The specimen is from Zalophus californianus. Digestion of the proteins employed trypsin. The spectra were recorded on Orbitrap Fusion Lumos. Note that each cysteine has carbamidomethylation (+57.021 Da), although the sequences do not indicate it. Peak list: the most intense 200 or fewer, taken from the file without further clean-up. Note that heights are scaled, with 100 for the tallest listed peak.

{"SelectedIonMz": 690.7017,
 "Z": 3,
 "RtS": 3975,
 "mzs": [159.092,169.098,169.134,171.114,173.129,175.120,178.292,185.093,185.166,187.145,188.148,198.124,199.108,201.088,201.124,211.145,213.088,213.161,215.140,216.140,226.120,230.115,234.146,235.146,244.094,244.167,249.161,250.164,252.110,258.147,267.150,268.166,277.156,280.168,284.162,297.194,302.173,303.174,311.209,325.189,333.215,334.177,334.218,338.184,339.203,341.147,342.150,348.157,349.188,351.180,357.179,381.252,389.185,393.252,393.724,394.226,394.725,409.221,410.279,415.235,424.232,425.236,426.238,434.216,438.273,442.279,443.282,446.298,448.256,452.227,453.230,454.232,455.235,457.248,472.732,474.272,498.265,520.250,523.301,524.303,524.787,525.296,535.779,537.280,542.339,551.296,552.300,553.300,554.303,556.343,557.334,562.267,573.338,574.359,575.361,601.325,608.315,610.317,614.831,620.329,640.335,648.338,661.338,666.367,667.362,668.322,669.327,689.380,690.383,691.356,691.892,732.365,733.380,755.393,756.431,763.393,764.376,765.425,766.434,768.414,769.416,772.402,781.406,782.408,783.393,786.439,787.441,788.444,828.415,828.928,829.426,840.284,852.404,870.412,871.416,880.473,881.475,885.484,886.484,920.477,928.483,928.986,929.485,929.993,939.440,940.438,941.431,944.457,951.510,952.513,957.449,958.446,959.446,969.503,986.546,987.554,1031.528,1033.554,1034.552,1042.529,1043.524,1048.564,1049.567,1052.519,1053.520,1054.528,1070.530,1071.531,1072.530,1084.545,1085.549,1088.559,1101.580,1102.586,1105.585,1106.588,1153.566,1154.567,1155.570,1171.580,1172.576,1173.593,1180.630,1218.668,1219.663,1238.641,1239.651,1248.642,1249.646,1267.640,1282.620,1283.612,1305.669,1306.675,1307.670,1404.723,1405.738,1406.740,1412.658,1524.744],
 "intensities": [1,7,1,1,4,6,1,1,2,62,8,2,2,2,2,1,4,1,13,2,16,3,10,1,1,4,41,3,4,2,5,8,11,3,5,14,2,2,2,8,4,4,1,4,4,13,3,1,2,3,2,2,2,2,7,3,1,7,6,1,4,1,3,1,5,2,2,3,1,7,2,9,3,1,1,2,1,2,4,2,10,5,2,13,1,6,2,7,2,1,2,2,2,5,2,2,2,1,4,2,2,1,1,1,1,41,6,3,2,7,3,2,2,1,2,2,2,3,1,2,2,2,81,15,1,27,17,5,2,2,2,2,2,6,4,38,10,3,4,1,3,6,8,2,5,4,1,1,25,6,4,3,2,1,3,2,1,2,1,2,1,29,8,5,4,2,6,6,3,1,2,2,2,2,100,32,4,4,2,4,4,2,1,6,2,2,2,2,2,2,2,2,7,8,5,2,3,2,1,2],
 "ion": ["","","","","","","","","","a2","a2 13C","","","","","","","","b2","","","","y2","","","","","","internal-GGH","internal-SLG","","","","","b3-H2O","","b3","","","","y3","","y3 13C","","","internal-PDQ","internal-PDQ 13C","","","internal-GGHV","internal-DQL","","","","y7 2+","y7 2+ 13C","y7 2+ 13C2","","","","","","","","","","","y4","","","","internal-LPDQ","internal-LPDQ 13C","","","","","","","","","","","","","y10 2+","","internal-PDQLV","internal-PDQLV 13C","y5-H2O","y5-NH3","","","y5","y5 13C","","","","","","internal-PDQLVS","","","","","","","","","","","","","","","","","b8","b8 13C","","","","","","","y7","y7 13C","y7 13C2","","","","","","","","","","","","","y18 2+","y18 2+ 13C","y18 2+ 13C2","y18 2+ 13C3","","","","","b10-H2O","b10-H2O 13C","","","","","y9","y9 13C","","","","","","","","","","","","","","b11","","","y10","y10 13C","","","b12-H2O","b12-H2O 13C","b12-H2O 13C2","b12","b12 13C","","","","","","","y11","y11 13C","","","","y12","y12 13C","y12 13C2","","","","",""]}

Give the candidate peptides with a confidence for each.
TLSLGGHVGFDSLPDQLVSK
Match confidence: 99%
Likely also present: YLGPAVLMQAYR, 2+, precursor 691.37. Ions: y1 175.12, b2 277.16, b3 334.18, y2 338.18, y3 409.22, y4 537.28, y5 668.32, y6 781.41, y7 880.47, y9 1048.56, y10 1105.59, y11 1218.67